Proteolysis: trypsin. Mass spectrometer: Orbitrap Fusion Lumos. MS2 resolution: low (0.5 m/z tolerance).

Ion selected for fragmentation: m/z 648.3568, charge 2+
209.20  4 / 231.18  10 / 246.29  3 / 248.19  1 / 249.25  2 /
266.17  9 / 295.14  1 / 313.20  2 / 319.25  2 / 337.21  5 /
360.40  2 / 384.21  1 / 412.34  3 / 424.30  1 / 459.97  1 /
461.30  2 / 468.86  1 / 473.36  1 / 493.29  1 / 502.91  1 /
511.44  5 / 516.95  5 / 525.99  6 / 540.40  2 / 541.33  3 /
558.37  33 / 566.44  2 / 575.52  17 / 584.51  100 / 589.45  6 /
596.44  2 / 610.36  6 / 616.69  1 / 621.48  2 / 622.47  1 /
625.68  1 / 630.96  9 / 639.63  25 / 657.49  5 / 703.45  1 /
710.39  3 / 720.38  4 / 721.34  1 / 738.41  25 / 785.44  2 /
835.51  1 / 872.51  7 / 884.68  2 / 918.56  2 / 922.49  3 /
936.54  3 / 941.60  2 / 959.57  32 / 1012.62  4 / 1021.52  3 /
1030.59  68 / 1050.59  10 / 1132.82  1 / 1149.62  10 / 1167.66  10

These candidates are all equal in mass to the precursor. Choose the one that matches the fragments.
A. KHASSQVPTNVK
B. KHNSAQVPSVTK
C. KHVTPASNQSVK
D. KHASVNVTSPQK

A - KHASSQVPTNVK. Number of matched b and y ions: 24 for A, 7 for B, 12 for C and 13 for D.

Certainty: 0.99
Peak labels: 246.29: y2 | 266.17: b2 | 337.21: b3 | 360.40: y3 | 461.30: y4 | 511.44: b5 | 541.33: y5-NH3 | 558.37: y5 | 575.52: b11^2+ or y11-H2O^2+ | 584.51: y11^2+ | 621.48: b6-H2O | 622.47: b6-H2O isotope | 639.63: prec-H2O^2+ | 657.49: y6 | 710.39: a7 | 720.38: b7-H2O | 738.41: b7 | 785.44: y7 | 835.51: b8 | 872.51: y8 | 936.54: b9 | 959.57: y9 | 1012.62: y10-H2O | 1030.59: y10 | 1050.59: b10 | 1149.62: b11 | 1167.66: y11